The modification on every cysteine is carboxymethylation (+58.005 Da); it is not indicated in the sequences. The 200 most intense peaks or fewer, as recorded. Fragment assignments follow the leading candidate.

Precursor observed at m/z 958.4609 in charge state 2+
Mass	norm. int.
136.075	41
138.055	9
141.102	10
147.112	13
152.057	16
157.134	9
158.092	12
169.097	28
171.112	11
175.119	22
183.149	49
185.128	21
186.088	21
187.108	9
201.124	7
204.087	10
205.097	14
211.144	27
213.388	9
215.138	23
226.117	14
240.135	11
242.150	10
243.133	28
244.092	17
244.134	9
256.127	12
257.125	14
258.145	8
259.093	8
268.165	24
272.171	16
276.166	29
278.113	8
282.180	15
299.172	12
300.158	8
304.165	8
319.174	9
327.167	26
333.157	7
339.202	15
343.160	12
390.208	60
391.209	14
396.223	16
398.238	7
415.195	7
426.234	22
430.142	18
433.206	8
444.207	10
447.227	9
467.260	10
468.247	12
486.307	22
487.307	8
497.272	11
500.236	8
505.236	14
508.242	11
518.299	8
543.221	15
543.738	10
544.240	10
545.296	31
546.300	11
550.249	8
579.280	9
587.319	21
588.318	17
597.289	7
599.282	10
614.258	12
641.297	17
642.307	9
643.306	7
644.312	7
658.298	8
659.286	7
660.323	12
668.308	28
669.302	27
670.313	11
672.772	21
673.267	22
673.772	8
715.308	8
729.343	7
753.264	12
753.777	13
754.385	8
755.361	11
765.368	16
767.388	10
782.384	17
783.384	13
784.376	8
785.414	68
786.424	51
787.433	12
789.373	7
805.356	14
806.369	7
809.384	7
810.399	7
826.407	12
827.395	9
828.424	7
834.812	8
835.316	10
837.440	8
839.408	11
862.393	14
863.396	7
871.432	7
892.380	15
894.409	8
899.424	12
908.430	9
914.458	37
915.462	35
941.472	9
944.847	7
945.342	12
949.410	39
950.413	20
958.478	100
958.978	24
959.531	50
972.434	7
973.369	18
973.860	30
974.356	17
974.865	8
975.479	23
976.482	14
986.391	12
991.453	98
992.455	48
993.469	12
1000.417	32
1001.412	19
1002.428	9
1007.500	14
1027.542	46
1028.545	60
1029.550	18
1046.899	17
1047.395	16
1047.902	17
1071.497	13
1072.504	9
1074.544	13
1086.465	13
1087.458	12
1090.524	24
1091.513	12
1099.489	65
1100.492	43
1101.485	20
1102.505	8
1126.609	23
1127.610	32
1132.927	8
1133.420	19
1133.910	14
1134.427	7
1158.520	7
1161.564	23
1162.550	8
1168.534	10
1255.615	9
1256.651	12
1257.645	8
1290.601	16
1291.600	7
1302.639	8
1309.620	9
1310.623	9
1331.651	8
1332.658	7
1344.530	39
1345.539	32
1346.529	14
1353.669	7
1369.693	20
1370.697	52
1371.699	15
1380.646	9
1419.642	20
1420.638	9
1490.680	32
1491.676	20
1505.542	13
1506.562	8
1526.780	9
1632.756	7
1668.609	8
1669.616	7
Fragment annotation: 147.112 [y1+], 256.127 [b3+], 299.172 [a4+], 327.167 [b4+], 398.238 [a5+], 426.234 [b5+], 497.272 [b6+], 508.242 [y4+], 579.280 [y5+], 755.361 [b8+], 765.368 [y6+], 894.409 [y7+], 991.453 [y8+], 992.455 [y8+ isotope], 1090.524 [y9+], 1161.564 [y10+], 1290.601 [y11+], 1291.600 [y11+ isotope], 1419.642 [y12+], 1420.638 [y12+ isotope], 1490.680 [y13+], 1491.676 [y13+ isotope]
Hits:
  ASPAVAEEAVPEWASCLK, 0.99
PTMs: only the fixed ones; Precursor error: +2.0 ppm; Intensity explained: 13%; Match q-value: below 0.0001; Observed mass: 1914.907 Da; Order taken from the database: A1-P3, S15-L17

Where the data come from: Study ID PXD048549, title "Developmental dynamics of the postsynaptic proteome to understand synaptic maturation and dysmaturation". The study covers Callithrix jacchus and Mus musculus. Sample conditions: health: normal; time: adult; extract: postsynaptic density fraction. The peptides result from digestion with trypsin. Spectra from Q Exactive HF-X, fragmentation method HCD.